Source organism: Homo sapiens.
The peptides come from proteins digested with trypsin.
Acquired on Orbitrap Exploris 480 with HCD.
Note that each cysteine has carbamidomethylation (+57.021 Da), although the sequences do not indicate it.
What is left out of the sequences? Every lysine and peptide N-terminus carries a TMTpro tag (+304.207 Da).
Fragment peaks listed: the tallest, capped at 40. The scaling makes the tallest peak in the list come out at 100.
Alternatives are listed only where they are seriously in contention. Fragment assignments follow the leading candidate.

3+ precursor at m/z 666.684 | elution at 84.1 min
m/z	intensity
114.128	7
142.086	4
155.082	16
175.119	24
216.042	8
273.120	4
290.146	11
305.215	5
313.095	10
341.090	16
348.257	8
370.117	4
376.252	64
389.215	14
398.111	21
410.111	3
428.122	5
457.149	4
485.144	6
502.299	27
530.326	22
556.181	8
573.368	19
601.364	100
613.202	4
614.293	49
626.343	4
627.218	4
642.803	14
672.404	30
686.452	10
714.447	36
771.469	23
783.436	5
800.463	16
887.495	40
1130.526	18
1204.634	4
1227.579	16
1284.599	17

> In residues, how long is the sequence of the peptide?
It contains 16 residues.

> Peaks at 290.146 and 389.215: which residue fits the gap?
Taking the difference yields 99.069, in agreement with valine (V), residue mass 99.068.

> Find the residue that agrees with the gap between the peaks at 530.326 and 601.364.
The gap comes to 71.038. The residue that fits is alanine (A), residue mass 71.037.

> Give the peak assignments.
internal PG 155.082
y1 175.119
Y(ph) immonium 216.042
y2-NH3 273.120
y2 290.146
tag ion 305.215
internal PY(ph)-CO 313.095
internal PY(ph) 341.090
a1 348.257
b1 376.252
y3 389.215
internal GPY(ph) 398.111
internal PY(ph)S-H2O 410.111
internal PY(ph)S 428.122
internal GPY(ph)S 485.144
y4 502.299
b3 530.326
internal PY(ph)SQ 556.181
a4 573.368
b4 601.364
y10++ 614.293
internal PY(ph)SQA 627.218
y11++ 642.803
y6 672.404
a5 686.452
b5 714.447
b6 771.469
y7-NH3 783.436
y7 800.463
y8 887.495
y9 1130.526
y10 1227.579
y11 1284.599

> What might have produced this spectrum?
APGAIGPY(ph)SQAVLVDR, probability 99%

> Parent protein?
2-iminobutanoate/2-iminopropanoate deaminase (RIDA, P52758), residues 14 to 29.

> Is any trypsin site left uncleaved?
None.

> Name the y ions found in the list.
y1, y2, y3, y4, y6, y7, y8, y9, y10 and y11.